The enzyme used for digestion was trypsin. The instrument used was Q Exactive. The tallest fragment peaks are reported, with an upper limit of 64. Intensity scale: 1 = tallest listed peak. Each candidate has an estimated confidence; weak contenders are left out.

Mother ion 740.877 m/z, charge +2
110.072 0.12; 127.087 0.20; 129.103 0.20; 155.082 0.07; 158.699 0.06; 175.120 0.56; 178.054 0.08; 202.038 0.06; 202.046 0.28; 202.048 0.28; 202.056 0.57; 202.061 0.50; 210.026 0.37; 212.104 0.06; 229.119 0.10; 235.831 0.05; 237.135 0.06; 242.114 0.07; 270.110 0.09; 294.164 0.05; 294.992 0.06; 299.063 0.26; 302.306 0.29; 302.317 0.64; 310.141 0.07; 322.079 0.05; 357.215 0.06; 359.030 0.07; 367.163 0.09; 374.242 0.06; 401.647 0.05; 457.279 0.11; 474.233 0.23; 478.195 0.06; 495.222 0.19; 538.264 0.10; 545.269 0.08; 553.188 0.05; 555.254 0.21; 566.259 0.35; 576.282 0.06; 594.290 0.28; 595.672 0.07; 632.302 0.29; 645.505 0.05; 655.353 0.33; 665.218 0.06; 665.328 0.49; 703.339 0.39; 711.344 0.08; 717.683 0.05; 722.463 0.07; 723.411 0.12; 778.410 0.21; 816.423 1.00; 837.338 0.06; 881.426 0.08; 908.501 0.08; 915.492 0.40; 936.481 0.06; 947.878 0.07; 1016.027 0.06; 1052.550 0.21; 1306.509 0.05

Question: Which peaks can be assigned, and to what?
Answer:
816.423,y8
175.120,y1
665.328,b6
915.492,y9
703.339,y7
566.259,b5
632.302,y6
474.233,y4
1052.550,y10
778.410,b7
110.072,immonium H
229.119,b2
538.264,a5
545.269,y5
936.481,b9

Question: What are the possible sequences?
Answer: VEAEHVLASAPSDR (prob. 99%)